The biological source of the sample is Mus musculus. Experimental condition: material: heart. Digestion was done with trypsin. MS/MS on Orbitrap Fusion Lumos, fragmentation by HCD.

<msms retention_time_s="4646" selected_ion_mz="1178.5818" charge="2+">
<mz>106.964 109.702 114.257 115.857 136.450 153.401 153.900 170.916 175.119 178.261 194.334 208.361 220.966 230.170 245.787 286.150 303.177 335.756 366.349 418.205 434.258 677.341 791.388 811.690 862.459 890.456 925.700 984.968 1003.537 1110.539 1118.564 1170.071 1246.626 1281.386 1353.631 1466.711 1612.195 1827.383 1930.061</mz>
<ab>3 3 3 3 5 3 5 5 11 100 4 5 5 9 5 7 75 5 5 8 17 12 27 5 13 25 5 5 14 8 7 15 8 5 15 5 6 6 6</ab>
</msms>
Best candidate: [TMTpro]-ENENVINEYSSILEDQR - almost certain
Modifications: a TMTpro tag on the N-terminus; Chemical formula: C93[13C]7H159N25[15N]2O38; Error: -1.0 ppm; Intensity explained: 55%; Order not shown by the fragments: N2-E3, N7-E8, Y9-E14
What each peak is:
y1	175.119
y2	303.177
y3	418.205
y9	1110.539
y11	1353.631
y12	1466.711
b1	434.258
b3	677.341
b4	791.388
b5	890.456
b6	1003.537
b8	1246.626
y2-NH3	286.150
a5	862.459
p-NH3 2+	1170.071